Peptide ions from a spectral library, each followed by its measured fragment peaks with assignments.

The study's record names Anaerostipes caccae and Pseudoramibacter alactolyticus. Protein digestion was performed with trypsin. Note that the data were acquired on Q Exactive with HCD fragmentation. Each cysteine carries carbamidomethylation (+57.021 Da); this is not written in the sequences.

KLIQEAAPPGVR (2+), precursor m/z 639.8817
101.071, int 96 <imm(Q)>
101.108, int 150 <a1>
102.055, int 58 <imm(E)>
110.072, int 90
120.081, int 75
127.087, int 84 <int(PG-28)>
129.103, int 1000
136.076, int 136
143.082, int 60 <int(AA)>
143.118, int 68
147.113, int 71
155.082, int 73 <int(PG)>
169.134, int 51
171.077, int 69
175.120, int 255 <y1>
186.123, int 66
195.113, int 69 <int(PP)>
197.165, int 294
199.181, int 74
212.139, int 84
214.191, int 54 <a2>
217.119, int 105
224.176, int 113 <b2-18>
225.123, int 74
229.128, int 63
242.150, int 168 <int(IQ)>
242.187, int 161 <b2>
312.120, int 64
314.171, int 183
329.145, int 65 <int(QEA)>
337.257, int 123 <b3-18>
337.677, int 55
355.163, int 69
355.270, int 190 <b3>
378.165, int 61
428.260, int 72 <y4>
443.231, int 64
453.741, int 119 <y9-18^2>
466.303, int 61 <b4-17>
483.238, int 56
495.247, int 98
508.287, int 184 <y5-17>
525.315, int 762 <y5>
553.631, int 178
554.303, int 51
596.352, int 422 <y6>
630.876, int 64 <p-18^2>
631.365, int 66 <p-17^2>
667.299, int 59
667.390, int 644 <y7>
670.390, int 54
683.403, int 82 <b6>
686.828, int 54
754.453, int 207 <b7>
755.320, int 88
796.431, int 670 <y8>
906.468, int 103
907.454, int 127 <y9-17>
924.490, int 817 <y9>
965.454, int 73
1037.577, int 641 <y10>
1150.660, int 303 <y11>
1151.642, int 79
1161.599, int 50
Probability correct: 99%

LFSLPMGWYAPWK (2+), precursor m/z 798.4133
110.071, int 138
120.080, int 658 <imm(F)>
120.088, int 108
125.071, int 84
129.102, int 472 <y1-18>
133.085, int 99
136.075, int 348 <imm(Y)>
143.081, int 113
159.091, int 163 <imm(W)>
169.097, int 146 <int(AP)>
175.118, int 128
183.114, int 122 <int(SL-18)>
183.149, int 177
201.125, int 194 <int(SL)>
203.102, int 151
204.132, int 132
228.136, int 179
229.156, int 146
232.102, int 144
233.128, int 148
233.165, int 554 <a2>
261.160, int 399 <b2>
330.182, int 785 <b3-18>
348.193, int 378 <b3>
358.162, int 157
430.246, int 416 <y3>
636.349, int 221
645.370, int 272
814.061, int 188
927.465, int 179
932.452, int 287 <b8>
979.991, int 214
1006.530, int 288
1025.471, int 236
1038.480, int 226 <y8>
1135.535, int 1000 <y9>
1136.552, int 447
1335.653, int 268 <y11>
1611.735, int 240
Probability correct: 99%